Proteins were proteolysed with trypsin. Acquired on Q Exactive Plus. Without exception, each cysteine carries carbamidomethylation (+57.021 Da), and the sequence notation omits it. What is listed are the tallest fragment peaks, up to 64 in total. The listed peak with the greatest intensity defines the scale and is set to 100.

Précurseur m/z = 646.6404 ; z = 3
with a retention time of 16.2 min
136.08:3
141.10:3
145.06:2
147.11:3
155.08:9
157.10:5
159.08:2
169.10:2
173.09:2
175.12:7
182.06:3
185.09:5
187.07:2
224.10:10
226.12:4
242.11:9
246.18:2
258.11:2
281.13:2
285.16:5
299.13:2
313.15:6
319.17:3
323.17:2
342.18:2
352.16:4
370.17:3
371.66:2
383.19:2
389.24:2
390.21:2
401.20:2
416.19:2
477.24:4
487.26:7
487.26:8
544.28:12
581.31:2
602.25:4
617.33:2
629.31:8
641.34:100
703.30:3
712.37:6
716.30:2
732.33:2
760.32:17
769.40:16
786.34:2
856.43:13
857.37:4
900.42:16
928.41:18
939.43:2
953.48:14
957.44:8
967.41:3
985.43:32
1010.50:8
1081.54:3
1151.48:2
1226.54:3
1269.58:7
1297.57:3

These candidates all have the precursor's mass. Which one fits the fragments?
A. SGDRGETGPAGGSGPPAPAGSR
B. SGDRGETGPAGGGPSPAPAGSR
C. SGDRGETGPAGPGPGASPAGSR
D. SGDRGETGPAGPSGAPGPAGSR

Candidate D.

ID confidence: almost certain
Ion assignments: [(141.10, "PA-CO internal"), (145.06, "b2"), (155.08, "GP internal"), (157.10, "PS-CO internal"), (159.08, "TG internal"), (169.10, "PA internal"), (175.12, "y1"), (185.09, "PS internal"), (187.07, "GE internal"), (224.10, "GPS-H2O internal"), (226.12, "GPA internal"), (242.11, "GPS internal"), (299.13, "GPSG internal"), (313.15, "AGPS internal"), (319.17, "y3"), (323.17, "PAGP internal"), (371.66, "b8-H2O^2"), (390.21, "y4"), (416.19, "b4"), (477.24, "y11^2"), (487.26, "y5"), (544.28, "y6"), (602.25, "b6"), (641.34, "y7"), (703.30, "b7"), (712.37, "y8"), (732.33, "a8"), (760.32, "b8"), (769.40, "y9"), (856.43, "y10"), (857.37, "b9"), (900.42, "a10"), (928.41, "b10"), (953.48, "y11"), (957.44, "a11"), (985.43, "b11"), (1010.50, "y12"), (1081.54, "y13"), (1226.54, "b14"), (1269.58, "a15"), (1297.57, "b15")]